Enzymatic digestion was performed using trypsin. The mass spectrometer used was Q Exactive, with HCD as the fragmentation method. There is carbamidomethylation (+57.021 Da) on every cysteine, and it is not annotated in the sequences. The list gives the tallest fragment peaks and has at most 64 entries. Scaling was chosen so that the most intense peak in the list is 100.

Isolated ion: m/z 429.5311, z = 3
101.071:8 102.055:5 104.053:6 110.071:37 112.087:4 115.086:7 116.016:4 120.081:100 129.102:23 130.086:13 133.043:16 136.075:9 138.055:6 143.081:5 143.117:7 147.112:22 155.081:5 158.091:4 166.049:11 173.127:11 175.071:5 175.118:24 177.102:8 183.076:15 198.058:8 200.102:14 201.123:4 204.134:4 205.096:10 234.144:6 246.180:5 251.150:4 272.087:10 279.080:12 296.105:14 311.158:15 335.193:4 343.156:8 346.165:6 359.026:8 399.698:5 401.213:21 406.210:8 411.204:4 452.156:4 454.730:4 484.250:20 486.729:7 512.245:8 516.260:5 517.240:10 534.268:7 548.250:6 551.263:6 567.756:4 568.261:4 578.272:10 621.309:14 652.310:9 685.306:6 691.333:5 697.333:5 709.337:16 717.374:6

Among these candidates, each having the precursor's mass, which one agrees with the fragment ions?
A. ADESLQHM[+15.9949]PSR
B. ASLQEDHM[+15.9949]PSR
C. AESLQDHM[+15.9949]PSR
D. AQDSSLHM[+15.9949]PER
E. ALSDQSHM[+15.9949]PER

Choice D, AQDSSLHM[+15.9949]PER.

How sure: very strong
Peaks accounted for:
m/z 101.071: Imm-Q
m/z 102.055: Imm-E
m/z 104.053: Imm-M
m/z 110.071: Imm-H
m/z 112.087: Imm-R-NH3
m/z 158.091: y1-NH3
m/z 175.118: y1
m/z 183.076: b2-NH3
m/z 200.102: b2
m/z 311.158: y5-CH4SO(2+)
m/z 343.156: y5(2+)
m/z 399.698: y6(2+)
m/z 401.213: y3
m/z 454.730: y8-CH4SO(2+)
m/z 484.250: y4-CH4SO
m/z 486.729: y8(2+)
m/z 548.250: y4
m/z 621.309: y5-CH4SO
m/z 685.306: y5